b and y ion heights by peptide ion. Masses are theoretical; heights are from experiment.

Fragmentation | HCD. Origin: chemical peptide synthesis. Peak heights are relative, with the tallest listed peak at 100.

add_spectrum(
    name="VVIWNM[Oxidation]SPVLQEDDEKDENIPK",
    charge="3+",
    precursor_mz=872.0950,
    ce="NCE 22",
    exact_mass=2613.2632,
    MZ=[1208.570, 1152.028, 1058.989, 1001.967, 928.450, 884.934, 786.873, 759.386, 730.331, 498.307, 312.228, 244.166, 199.144],
    abundance=[40, 93, 100, 33, 60, 33, 13, 13, 7, 20, 40, 20, 73],
    assignment=["y20 2+", "y19 2+", "y18 2+", "y17 2+", "y16 2+", "y15 2+", "y13 2+", "b6", "y12 2+", "b4", "b3", "y2", "b2"]
)

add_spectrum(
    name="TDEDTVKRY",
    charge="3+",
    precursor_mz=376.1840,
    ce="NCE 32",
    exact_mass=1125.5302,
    MZ=[781.420, 666.393, 565.346, 513.249, 466.277, 461.151, 455.735, 391.214, 338.182, 333.700, 217.082, 182.081],
    abundance=[76, 69, 55, 23, 100, 9, 14, 26, 34, 21, 99, 8],
    assignment=["y6", "y5", "y4", "y8 2+", "y3", "b4", "y7 2+", "y6 2+", "y2", "y5 2+", "b2", "y1"]
)

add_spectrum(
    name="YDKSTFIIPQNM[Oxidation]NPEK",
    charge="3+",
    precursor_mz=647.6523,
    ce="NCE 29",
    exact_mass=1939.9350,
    MZ=[1086.525, 973.441, 968.509, 876.388, 855.425, 833.401, 748.329, 742.341, 634.286, 597.314, 543.766, 487.224, 428.216, 407.193, 373.208, 371.674, 147.113],
    abundance=[1, 79, 16, 5, 57, 4, 15, 27, 5, 1, 4, 100, 3, 1, 5, 3, 15],
    assignment=["y9", "y8", "b8", "y7", "b7", "b14 2+", "y6", "b6", "y5", "b10 2+", "y9 2+", "y8 2+", "b7 2+", "b3", "y3", "b6 2+", "y1"]
)

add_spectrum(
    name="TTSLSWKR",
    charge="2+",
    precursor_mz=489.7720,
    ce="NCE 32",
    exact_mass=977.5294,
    MZ=[877.489, 776.441, 689.409, 576.325, 489.293, 439.248, 388.724, 345.208, 303.214, 290.135, 288.666, 203.103, 175.119],
    abundance=[10, 100, 30, 58, 26, 16, 15, 5, 4, 3, 3, 19, 14],
    assignment=["y7", "y6", "y5", "y4", "y3", "y7 2+", "y6 2+", "y5 2+", "y2", "b3", "y4 2+", "b2", "y1"]
)

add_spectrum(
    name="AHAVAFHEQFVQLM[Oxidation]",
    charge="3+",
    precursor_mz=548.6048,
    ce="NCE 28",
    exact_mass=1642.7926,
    MZ=[1365.670, 1237.611, 1138.543, 991.474, 863.416, 739.881, 734.373, 683.339, 619.309, 597.314, 569.775, 496.241, 450.246, 432.212, 407.196, 379.209, 367.690, 280.140, 279.137, 209.103, 166.053],
    abundance=[2, 9, 5, 4, 3, 5, 3, 41, 46, 4, 78, 35, 5, 4, 3, 6, 2, 21, 45, 40, 100],
    assignment=["b12", "b11", "b10", "b9", "b8", "b13 2+", "b7", "b12 2+", "b11 2+", "b6", "b10 2+", "b9 2+", "b5", "b8 2+", "y3", "b4", "b7 2+", "b3", "y2", "b2", "y1"]
)

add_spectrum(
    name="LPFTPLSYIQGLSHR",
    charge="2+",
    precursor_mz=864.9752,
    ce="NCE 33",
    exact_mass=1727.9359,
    MZ=[1518.806, 1371.738, 1270.690, 1173.637, 1060.553, 973.521, 919.492, 810.458, 808.433, 759.907, 756.429, 697.374, 686.373, 669.397, 635.849, 587.322, 569.315, 556.313, 530.780, 512.294, 459.260, 399.210, 358.213, 312.178, 211.144, 175.119],
    abundance=[13, 14, 100, 9, 23, 14, 1, 12, 15, 3, 2, 14, 12, 1, 22, 2, 11, 3, 3, 2, 26, 10, 13, 5, 25, 8],
    assignment=["y13", "y12", "y11", "y10", "y9", "y8", "b8", "y7", "y14 2+", "y13 2+", "b7", "y6", "y12 2+", "b6", "y11 2+", "y10 2+", "y5", "b5", "y9 2+", "y4", "b4", "y3", "b3", "y2", "b2", "y1"]
)

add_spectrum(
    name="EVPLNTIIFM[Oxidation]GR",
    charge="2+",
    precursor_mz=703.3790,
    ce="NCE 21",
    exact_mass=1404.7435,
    MZ=[1177.640, 967.503, 853.460, 752.412, 639.328, 589.324, 526.244, 379.176, 229.118],
    abundance=[5, 4, 3, 3, 8, 100, 5, 1, 3],
    assignment=["y10", "y8", "y7", "y6", "y5", "y10 2+", "y4", "y3", "b2"]
)

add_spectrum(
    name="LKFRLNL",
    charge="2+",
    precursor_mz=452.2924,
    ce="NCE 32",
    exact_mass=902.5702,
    MZ=[790.493, 772.483, 662.398, 545.356, 515.330, 395.750, 386.745, 246.145, 242.186, 132.102],
    abundance=[28, 5, 100, 3, 7, 22, 4, 3, 4, 6],
    assignment=["y6", "b6", "y5", "b4", "y4", "y6 2+", "b6 2+", "y2", "b2", "y1"]
)